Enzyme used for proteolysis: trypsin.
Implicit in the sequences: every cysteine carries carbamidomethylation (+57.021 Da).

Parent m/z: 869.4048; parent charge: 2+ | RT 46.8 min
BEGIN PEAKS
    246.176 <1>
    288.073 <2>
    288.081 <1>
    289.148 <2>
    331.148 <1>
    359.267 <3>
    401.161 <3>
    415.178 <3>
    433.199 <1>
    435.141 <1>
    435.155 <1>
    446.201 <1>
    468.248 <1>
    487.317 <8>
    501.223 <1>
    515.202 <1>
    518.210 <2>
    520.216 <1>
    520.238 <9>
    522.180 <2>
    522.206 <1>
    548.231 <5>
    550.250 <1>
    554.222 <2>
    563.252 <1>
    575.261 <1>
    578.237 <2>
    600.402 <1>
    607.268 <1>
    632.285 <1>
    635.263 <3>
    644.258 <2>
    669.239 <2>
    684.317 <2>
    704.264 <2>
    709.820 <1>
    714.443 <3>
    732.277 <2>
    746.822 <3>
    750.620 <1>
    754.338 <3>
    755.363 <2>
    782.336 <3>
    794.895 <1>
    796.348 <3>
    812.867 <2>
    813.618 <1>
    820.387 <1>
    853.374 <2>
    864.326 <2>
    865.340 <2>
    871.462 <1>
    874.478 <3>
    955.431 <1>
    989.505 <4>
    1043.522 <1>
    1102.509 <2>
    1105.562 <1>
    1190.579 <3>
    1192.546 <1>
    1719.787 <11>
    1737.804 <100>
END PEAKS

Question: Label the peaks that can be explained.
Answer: 246.176 (y2 +VK), 359.267 (y3 +I), 487.317 (y4 +Q), 600.402 (y5 +I), 714.443 (y6 +N), 874.478 (y7 +C), 989.505 (y8 +D), 1190.579 (y10 +SN), 812.867 (y14^2), 401.161 (b4), 548.231 (b5 +F), 635.263 (b6 +S), 864.326 (b8 +ND), 732.277 (b7-17), 520.238 (a5), 607.268 (a6), 1737.804 (precursor)

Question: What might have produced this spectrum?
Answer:
1) IGDDFSNDCNIQIVK: 0.99

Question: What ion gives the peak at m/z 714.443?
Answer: m/z 714.443: y6, the last 6 residues (NIQIVK), charge 1+.